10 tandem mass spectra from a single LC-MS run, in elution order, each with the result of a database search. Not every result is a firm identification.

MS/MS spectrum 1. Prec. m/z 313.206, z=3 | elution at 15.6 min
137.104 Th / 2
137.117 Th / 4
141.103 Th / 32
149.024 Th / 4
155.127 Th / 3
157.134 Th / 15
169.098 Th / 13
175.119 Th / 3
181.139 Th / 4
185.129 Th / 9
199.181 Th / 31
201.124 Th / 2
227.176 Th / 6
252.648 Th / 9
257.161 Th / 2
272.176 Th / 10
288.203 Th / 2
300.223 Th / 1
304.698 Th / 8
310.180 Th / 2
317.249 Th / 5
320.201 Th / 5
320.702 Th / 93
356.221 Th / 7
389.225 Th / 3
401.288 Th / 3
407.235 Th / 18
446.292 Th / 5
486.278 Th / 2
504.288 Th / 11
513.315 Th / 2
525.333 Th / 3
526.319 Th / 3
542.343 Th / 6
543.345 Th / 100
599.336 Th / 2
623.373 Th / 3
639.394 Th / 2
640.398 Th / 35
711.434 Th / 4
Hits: no confident match
Precursor neutral mass: 936.596 Da

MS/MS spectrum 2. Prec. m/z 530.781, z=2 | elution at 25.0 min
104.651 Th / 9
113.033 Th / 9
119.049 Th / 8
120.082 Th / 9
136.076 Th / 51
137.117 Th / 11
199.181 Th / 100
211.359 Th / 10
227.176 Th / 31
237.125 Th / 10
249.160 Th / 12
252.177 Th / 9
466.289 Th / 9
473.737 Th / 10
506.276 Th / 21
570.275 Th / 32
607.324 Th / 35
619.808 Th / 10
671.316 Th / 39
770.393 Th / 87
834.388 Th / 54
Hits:
1. LIYTGNM[Oxidation]AR[Label:13C(6)]: 0.99
Organism: Homo sapiens; Precursor neutral mass: 1059.547 Da; Order not fixed by the main ion series: Y3-T4, G5-M7, A8-R9
Assigned peaks:
136.08: Imm-Y
199.18: a2
227.18: b2
252.18: y2
506.28: y5-CH4SO
570.28: y5
607.32: y6-CH4SO
770.39: y7-CH4SO
834.39: y7

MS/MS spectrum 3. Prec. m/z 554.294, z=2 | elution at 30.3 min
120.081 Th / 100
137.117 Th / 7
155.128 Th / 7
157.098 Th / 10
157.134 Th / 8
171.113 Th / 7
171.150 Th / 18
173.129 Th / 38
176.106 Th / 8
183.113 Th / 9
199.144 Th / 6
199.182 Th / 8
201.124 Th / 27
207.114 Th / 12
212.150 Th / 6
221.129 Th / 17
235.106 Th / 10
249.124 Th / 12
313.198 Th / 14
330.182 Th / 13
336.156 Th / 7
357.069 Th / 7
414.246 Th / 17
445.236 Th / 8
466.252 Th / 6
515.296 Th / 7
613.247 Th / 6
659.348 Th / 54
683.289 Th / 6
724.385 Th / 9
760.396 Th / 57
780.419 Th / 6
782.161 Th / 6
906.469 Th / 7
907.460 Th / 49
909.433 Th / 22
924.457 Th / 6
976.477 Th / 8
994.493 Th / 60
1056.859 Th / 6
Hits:
1. ISFTGSTTTGK[Label:13C(6)15N(2)]: 0.99
Organism: Homo sapiens; Precursor neutral mass: 1106.573 Da; Order not fixed by the main ion series: G5-S6
Assigned peaks:
120.08: Imm-F
137.12: y1-H2O
155.13: y1
173.13: a2
183.11: b2-H2O
201.12: b2
212.15: y2
221.13: internal FT-CO
249.12: internal FT
313.20: y3
330.18: y7^2
336.16: internal SFT
414.25: y4
445.24: y9-H2O^2
515.30: y5
659.35: y7
760.40: y8
907.46: y9
976.48: y10-H2O
994.49: y10

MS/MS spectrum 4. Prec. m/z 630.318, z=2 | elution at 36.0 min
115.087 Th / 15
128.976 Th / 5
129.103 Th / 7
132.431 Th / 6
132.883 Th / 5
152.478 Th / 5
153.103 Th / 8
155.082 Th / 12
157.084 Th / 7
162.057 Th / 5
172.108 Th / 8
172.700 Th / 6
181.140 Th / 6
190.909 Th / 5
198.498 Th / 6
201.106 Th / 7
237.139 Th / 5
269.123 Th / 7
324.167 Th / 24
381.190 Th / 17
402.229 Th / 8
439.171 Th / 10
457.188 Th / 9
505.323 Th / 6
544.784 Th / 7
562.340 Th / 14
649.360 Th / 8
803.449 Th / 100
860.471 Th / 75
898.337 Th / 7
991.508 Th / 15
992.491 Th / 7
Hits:
1. GGGPMGPGSGPNLR[Label:13C(6)]: 0.99
Organism: Homo sapiens; Precursor neutral mass: 1258.621 Da; Order not fixed by the main ion series: P7-S9, P11-L13
Assigned peaks:
155.08: internal GP
181.14: y1
269.12: b4
402.23: y8^2
439.17: b6-H2O
457.19: b6
505.32: y4
544.78: y11^2
562.34: y5
803.45: y8
860.47: y9
991.51: y10

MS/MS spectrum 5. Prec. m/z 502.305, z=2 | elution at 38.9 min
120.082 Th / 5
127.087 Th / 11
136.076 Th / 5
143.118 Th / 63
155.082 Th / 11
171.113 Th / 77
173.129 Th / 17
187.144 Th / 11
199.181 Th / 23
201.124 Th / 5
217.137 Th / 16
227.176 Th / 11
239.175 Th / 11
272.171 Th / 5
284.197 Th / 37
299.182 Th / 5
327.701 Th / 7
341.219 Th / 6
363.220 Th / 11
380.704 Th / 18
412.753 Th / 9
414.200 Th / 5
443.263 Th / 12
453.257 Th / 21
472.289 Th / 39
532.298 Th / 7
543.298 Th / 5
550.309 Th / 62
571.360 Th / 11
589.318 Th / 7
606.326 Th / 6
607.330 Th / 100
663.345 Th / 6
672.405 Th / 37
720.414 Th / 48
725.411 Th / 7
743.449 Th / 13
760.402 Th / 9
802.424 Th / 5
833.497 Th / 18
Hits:
1. AVILGPPGSGK[Label:13C(6)15N(2)]: 0.99
Organism: Homo sapiens; Precursor neutral mass: 1002.595 Da; Order not fixed by the main ion series: A1-V2, P7-G8, S9-K11
Assigned peaks:
127.09: internal GP-CO
143.12: a2
155.08: internal GP
171.11: b2
199.18: internal IL-CO
227.18: internal IL
284.20: b3
299.18: y3
453.26: y5
532.30: y6-H2O
550.31: y6
589.32: y7-H2O
607.33: y7
720.41: y8
833.50: y9

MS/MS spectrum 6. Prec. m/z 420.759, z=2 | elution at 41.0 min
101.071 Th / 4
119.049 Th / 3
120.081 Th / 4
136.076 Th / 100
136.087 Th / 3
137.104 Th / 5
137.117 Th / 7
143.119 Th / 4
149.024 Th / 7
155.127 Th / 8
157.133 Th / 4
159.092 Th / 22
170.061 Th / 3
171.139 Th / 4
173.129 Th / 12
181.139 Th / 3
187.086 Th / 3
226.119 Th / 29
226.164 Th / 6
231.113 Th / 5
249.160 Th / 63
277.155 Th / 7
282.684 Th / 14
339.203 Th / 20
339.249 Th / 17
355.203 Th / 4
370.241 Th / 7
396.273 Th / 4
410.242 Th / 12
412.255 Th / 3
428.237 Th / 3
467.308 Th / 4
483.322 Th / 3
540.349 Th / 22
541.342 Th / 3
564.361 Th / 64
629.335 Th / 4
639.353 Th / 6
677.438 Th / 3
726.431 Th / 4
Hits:
1. YIPQLAK[Label:13C(6)15N(2)]: 0.70
2. YLPQLAK[Label:13C(6)15N(2)]: 0.25
Leucine and isoleucine cannot be told apart here.
Precursor neutral mass: 839.503 Da
Assigned peaks (best match):
101.07: Imm-Q
136.08: Imm-Y
137.12: y1-H2O
155.13: y1
226.12: internal PQ
226.16: y2
249.16: a2
277.16: b2
282.68: y5^2
339.20: internal IPQ
339.25: y3
410.24: internal PQLA
467.31: y4
564.36: y5

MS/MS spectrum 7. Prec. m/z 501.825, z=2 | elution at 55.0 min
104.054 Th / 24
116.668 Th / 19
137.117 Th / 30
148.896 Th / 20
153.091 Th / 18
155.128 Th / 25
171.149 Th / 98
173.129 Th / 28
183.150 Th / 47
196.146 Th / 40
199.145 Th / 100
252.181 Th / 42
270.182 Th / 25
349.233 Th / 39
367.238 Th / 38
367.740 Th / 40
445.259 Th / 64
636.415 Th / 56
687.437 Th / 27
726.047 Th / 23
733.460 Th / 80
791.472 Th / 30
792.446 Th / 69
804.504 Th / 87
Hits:
1. VVAPSIIAAR[Label:13C(6)]: 0.50
Precursor neutral mass: 1001.635 Da
Assigned peaks:
171.15: a2
199.15: b2
252.18: y2
270.18: b3
367.24: b4
636.42: y6
733.46: y7
804.50: y8

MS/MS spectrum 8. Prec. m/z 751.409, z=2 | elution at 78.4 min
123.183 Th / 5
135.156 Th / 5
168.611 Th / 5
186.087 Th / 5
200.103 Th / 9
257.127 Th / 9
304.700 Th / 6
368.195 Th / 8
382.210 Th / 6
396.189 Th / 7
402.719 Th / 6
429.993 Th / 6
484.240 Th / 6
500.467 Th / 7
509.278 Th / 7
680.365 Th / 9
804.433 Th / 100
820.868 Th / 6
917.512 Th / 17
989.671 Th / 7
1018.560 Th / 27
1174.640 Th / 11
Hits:
1. AQGAGVTLPPTPSGSR[Label:13C(6)]: 0.90
Organism: Homo sapiens; Precursor neutral mass: 1500.803 Da; Order not fixed by the main ion series: A1-Q2, G5-V6, P9-T11, P12-R16
Assigned peaks:
186.09: internal QG
200.10: b2
257.13: b3
402.72: y8^2
509.28: y5
680.37: b8-H2O
804.43: y8
917.51: y9
1018.56: y10
1174.64: y12

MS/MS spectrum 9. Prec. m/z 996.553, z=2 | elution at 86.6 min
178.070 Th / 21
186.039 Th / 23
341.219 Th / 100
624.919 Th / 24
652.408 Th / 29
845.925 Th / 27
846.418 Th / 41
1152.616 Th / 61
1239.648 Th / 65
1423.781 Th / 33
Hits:
1. LQVKQNQHEELQNVRK picked at isotope +1: 0.35
Precursor neutral mass: 1991.091 Da (M+1 peak)
Assigned peaks:
341.22: b3
1152.62: y9

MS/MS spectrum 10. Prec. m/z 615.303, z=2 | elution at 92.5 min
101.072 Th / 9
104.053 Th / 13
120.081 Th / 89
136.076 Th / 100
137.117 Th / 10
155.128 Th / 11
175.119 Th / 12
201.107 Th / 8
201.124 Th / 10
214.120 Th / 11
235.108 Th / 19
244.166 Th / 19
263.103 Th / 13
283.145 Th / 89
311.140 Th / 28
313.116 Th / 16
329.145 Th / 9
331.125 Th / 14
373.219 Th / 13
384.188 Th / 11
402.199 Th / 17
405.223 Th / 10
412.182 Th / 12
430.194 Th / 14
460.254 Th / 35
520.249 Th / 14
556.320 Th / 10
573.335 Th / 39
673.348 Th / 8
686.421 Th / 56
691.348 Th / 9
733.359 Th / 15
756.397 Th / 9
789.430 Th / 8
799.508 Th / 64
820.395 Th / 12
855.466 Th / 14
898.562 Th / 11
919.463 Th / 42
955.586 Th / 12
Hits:
1. FYSVNVDYSK[Label:13C(6)15N(2)]: 0.98
Organism: Homo sapiens; Precursor neutral mass: 1228.591 Da; Order not fixed by the main ion series: F1-Y2, S3-V4, N5-V6, Y8-S9
Assigned peaks:
120.08: Imm-F
136.08: Imm-Y
137.12: y1-H2O
155.13: y1
214.12: internal VN
283.15: a2
311.14: b2
329.15: internal NVD
405.22: y3
520.25: y4
733.36: y6
919.46: y8

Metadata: Sample from Homo sapiens. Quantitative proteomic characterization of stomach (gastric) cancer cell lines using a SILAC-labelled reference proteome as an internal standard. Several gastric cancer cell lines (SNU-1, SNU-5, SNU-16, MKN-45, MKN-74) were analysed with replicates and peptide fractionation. The sample: strain: MKN-74; material: cells; health: stomach cancer; fraction: fraction 7. The protease here was trypsin. MS instrument: Q Exactive | fragmentation: HCD.